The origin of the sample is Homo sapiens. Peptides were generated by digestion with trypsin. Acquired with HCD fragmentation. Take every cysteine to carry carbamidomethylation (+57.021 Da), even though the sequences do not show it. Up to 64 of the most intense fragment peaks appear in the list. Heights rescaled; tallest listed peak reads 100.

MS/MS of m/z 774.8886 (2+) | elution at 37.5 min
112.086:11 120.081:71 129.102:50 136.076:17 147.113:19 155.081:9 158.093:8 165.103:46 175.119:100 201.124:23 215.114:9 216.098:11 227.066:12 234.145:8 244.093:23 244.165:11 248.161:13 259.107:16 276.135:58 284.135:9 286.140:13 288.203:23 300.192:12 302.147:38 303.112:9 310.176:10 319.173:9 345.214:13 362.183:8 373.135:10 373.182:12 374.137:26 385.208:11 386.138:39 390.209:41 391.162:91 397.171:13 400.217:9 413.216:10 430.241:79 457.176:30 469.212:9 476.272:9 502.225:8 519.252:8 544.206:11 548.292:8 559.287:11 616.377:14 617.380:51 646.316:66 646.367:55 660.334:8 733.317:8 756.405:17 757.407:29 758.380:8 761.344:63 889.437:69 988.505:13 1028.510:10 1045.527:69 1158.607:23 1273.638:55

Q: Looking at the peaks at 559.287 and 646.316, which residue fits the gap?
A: A gap of 87.029 fits serine (S), residue mass 87.032.

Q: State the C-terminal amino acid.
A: Arginine, R.

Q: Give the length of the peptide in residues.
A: Number of residues: 14.

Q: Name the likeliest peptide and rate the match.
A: FQDLGVKN(deam)SEPSAR
How sure: 99%

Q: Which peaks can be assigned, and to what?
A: {"Imm-R-NH3": 112.086, "Imm-F": 120.081, "y1-NH3": 158.093, "y1": 175.119, "int(QD-CO)": 216.098, "int(QD)": 244.093, "b2-NH3": 259.107, "b2": 276.135, "int(DLG)": 286.140, "b3-NH3": 374.137, "int(DLGV)": 385.208, "b3": 391.162, "int(GVKN(deam))": 400.217, "y4-NH3": 413.216, "y4": 430.241, "y5": 559.287, "y6": 646.316, "b6": 660.334, "y7": 761.344, "y8": 889.437, "y9": 988.505, "y10-NH3": 1028.510, "y10": 1045.527, "y11": 1158.607, "y12": 1273.638}

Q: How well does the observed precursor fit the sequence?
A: Since the calculated m/z is 774.8863, the error works out to +3.0 ppm.